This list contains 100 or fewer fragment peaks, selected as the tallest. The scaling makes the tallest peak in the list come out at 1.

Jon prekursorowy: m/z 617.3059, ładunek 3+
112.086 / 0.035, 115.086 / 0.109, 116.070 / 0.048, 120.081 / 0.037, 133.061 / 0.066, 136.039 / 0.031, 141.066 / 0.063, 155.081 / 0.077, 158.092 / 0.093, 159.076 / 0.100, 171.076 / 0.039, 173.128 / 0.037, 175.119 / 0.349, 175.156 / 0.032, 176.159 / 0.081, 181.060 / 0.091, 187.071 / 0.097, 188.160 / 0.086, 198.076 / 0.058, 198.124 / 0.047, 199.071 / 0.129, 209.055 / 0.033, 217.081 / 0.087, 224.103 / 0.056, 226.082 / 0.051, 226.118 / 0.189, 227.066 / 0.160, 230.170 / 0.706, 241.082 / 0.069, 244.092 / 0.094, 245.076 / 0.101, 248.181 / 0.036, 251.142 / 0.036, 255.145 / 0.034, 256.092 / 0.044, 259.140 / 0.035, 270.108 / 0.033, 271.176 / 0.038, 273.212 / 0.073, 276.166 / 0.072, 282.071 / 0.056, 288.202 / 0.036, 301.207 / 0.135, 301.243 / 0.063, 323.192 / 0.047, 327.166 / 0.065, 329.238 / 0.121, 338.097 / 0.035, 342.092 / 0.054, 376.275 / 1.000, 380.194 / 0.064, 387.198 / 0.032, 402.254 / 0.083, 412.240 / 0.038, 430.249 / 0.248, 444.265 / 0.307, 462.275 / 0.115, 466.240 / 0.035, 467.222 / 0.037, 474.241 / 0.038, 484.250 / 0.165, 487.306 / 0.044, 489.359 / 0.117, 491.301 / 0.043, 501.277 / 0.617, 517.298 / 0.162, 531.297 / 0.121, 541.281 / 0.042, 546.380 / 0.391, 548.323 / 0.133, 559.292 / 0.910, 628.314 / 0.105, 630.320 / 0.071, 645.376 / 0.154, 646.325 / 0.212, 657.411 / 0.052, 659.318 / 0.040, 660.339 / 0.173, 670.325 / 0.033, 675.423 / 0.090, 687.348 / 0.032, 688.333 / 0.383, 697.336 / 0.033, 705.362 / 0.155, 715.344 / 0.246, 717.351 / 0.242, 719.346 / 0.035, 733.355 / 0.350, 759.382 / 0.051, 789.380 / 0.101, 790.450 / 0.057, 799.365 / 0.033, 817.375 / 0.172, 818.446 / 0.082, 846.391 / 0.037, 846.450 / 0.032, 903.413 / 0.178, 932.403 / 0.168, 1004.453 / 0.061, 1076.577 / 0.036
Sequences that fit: {"(+229.16)-AEEEEDQDEGIK(+229.16)": "near certain, 99%"}
Modifications: a TMT 6/10/11-plex tag on the N-terminus and a TMT 6/10/11-plex tag on K12
Molecular formula: C71[13C]8H126N16[15N]2O32
Theoretical neutral mass: 1848.8995 Da
Intensity explained: 41%
Backbone bonds with an ion: 11 of 11
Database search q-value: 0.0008
Measured neutral mass: 1848.896 Da
Residues the ladder does not order: none
Labelled peaks: tag ion = 230.170, a1 = 273.212, b1 = 301.207, y1 = 376.275, a2 = 402.254, b2-H2O = 412.240, b2 = 430.249, y2 = 489.359, a3 = 531.297, b3-H2O = 541.281, y3 = 546.380, b3 = 559.292, y4-H2O = 657.411, a4 = 660.339, b4-H2O = 670.325, y4 = 675.423, b4 = 688.333, a5 = 789.380, y5 = 790.450, b5-H2O = 799.365, b5 = 817.375, b6 = 932.403

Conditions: The biological source of the sample is Homo sapiens. Experimental condition: strain: KKU-213; material: biliary tract cancer cells; extract: whole proteome. Protease used: trypsin. The spectra were recorded on Q Exactive.